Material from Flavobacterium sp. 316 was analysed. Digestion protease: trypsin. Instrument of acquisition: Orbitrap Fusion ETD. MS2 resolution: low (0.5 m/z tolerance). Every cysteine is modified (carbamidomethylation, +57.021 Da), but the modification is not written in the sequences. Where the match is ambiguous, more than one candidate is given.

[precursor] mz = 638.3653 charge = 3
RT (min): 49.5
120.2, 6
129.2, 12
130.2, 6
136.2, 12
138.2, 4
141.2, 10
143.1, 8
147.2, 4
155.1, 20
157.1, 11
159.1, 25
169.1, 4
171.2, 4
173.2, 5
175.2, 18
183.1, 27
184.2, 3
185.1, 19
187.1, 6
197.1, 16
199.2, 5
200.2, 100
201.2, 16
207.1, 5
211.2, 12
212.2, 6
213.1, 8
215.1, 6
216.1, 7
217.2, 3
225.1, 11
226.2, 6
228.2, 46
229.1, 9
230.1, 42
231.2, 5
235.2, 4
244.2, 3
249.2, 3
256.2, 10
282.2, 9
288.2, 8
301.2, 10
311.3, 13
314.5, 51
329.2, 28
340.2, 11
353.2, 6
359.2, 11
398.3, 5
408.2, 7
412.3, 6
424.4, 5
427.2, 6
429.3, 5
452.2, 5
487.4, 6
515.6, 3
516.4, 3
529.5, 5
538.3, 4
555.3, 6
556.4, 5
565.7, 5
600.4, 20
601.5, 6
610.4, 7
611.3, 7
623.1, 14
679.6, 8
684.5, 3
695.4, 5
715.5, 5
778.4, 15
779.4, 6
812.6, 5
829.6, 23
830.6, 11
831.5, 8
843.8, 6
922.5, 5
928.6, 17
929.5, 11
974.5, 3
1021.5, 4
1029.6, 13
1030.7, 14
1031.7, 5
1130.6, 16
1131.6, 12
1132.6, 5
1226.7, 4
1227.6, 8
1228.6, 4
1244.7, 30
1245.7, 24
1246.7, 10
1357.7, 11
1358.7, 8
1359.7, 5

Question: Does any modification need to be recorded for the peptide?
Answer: Negative.

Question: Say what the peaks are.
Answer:
ion	m/z
y1	175.2
y2	288.2
y3	359.2
y4	487.4
y4++	244.2
y5	600.4
y6	715.5
y7	829.6
y8	928.6
y9	1029.6
y10	1130.6
y11	1244.7
y11++	623.1
y12	1357.7
y12++	679.6
b2	228.2
b3	329.2
b15++	778.4
y1-H2O	157.1
y11-H2O	1226.7
b2-NH3	211.2
b3-H2O	311.3
b6-H2O	538.3
a2	200.2
a3	301.2
y5 isotope	601.5
y7 isotope	830.6
y8 isotope	929.5
y10 isotope	1131.6
y11 isotope	1245.7
y12 isotope	1358.7

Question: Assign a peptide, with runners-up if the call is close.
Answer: NLTGAVINTTVNDLKAIR (confident, 99%)